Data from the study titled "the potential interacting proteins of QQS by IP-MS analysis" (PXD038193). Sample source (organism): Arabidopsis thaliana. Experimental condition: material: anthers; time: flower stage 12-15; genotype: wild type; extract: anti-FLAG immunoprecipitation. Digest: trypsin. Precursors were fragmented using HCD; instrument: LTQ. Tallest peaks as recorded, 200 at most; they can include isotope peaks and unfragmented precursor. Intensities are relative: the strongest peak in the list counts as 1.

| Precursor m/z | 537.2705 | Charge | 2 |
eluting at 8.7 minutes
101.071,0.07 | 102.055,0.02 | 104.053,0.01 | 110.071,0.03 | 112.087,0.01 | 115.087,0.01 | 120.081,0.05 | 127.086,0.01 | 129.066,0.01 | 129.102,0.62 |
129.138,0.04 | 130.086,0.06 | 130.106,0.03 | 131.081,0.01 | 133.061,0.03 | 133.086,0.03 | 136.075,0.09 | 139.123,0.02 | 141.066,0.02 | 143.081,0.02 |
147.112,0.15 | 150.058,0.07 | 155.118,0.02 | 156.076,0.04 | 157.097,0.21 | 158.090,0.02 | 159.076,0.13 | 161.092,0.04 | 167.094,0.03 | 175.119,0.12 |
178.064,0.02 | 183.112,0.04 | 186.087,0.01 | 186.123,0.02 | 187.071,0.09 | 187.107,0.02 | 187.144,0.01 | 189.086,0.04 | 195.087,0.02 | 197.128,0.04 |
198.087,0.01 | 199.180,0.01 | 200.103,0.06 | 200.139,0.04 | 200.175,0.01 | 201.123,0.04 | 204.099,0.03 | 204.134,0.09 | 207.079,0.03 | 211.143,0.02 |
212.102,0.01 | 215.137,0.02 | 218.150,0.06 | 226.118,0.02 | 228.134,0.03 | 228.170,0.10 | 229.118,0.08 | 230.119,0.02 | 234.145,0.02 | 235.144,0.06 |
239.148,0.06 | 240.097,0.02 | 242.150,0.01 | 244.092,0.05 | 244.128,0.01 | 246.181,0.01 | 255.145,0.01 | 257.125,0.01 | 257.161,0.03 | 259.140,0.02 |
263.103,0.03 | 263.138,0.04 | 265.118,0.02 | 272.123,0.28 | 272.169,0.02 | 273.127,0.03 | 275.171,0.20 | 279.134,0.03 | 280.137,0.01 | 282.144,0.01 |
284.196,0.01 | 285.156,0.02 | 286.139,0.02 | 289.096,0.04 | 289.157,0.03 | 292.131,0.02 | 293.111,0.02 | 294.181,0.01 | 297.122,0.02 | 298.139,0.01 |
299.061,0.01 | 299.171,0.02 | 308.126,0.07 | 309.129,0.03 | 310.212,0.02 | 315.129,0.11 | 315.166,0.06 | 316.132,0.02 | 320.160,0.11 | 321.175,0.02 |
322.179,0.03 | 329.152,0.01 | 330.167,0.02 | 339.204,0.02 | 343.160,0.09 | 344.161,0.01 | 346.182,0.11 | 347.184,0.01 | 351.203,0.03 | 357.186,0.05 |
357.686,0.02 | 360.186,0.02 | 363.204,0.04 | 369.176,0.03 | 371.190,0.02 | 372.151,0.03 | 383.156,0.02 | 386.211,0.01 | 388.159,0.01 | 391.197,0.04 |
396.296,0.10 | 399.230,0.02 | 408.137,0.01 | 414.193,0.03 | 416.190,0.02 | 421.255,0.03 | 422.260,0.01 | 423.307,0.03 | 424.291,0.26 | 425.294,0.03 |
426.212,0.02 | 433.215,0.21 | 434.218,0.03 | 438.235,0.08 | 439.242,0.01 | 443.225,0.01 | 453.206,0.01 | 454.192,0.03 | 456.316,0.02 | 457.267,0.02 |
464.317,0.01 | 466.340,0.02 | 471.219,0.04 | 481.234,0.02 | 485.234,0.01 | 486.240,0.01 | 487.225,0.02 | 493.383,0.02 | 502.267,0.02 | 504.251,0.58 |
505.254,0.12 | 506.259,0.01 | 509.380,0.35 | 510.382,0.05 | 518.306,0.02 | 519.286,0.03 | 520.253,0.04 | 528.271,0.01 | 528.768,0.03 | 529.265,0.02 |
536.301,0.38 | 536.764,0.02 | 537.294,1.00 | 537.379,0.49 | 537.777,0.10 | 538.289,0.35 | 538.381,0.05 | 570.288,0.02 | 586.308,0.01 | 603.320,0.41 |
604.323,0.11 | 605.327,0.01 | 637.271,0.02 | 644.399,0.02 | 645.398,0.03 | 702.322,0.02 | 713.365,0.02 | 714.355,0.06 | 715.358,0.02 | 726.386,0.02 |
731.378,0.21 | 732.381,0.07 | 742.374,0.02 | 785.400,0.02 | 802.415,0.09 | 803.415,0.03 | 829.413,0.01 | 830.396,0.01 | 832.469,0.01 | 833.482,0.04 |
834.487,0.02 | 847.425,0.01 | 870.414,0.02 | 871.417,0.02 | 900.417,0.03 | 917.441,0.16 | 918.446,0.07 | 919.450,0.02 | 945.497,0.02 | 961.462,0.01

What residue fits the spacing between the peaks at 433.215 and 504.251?
The spacing of 71.036 matches alanine (A), whose residue mass is 71.037.

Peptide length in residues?
Peptide length = 12 residues.

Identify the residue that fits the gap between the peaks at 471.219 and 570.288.
Subtraction gives 99.069, which matches the residue mass of valine (V) (99.068).

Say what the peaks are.
101.07 imm Q
112.09 imm R-17
129.10 a2
130.11 a2 isotope
131.08 internal-AS-28
141.07 internal-AS-18
157.10 b2
158.09 y1-17
159.08 internal-AS
175.12 y1
187.07 internal-DA
200.10 internal-AQ
200.14 internal-QV-28
228.13 internal-QV
244.13 a3
272.12 b3
273.13 b3 isotope
286.14 internal-VDA
299.17 internal-AQV
315.13 internal-DAQ
315.17 a4
316.13 internal-DAQ isotope
329.15 y4-17
343.16 b4
344.16 b4 isotope
346.18 y4
347.18 y4 isotope
357.19 y8-18^2
357.69 y8-18^2 isotope
416.19 y5-17
433.22 y5
434.22 y5 isotope
443.23 a5
453.21 b5-18
454.19 b5-17
471.22 b5
486.24 y6-18
487.23 y6-17
504.25 y6
505.25 y6 isotope
506.26 y6 2nd isotope
570.29 b6
603.32 y7
604.32 y7 isotope
605.33 y7 2nd isotope
713.37 y8-18
714.36 y8-17
715.36 y8-17 isotope
731.38 y8
732.38 y8 isotope
802.42 y9
803.42 y9 isotope
900.42 y10-17
917.44 y10
918.45 y10 isotope
919.45 y10 2nd isotope

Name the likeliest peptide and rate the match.
GVDAQVASGGGR
Confidence: secure
Runners-up: none

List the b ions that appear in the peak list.
b2, b3, b4, b5 and b6.